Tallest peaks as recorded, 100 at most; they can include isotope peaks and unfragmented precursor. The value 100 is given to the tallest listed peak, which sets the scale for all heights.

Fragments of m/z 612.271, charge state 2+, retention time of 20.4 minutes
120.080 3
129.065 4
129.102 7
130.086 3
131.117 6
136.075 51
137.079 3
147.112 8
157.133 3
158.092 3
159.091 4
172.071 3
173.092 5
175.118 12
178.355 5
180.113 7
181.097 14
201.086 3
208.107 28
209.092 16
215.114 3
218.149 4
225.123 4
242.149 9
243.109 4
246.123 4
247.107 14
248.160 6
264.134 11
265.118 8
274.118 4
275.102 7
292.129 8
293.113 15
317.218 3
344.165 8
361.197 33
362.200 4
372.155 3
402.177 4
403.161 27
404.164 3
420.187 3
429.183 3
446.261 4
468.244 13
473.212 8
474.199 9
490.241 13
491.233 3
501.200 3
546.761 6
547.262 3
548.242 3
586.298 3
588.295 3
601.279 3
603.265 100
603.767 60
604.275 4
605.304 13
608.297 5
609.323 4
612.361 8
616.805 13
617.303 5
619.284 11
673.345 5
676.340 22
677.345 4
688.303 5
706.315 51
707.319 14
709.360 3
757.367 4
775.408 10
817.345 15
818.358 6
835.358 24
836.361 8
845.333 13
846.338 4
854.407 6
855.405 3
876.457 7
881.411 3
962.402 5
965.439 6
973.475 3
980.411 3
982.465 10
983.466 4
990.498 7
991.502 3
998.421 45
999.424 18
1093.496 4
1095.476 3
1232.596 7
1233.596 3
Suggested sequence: QPYESEEWR - high, 99%
Share of listed intensity explained: 59%; Cleavages seen: 8 of 8; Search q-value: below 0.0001; Observed mass: 1222.527 Da; Order not fixed by the main ion series: none
Annotated peaks:
603.27,precursor-H2O 2+
603.77,precursor-H2O 2+ iso1
136.08,imm Y
706.32,y5
998.42,y7
361.20,y2
208.11,b2-H2O
835.36,y6
999.42,y7 iso1
209.09,b2-NH3
817.35,y6-H2O
293.11,int(YE)
707.32,y5 iso1
490.24,y3
845.33,b7-H2O
175.12,y1
619.28,y4
473.21,y3-NH3
265.12,int(YE-CO)
836.36,y6 iso1
275.10,int(YE-H2O)
688.30,y5-H2O
362.20,y2 iso1
846.34,b7-H2O iso1
159.09,imm W
548.24,y8 2+
1095.48,y8
137.08,imm Y iso1
980.41,y7-H2O
158.09,y1-NH3
501.20,b4-NH3
372.16,b3-NH3

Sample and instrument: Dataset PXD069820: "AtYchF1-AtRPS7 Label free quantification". The sample was prepared from Arabidopsis thaliana. Sample details: material: whole seedlings; time: 11 days old. Cleaved with trypsin. Which instrument and fragmentation? Orbitrap Fusion Lumos and HCD.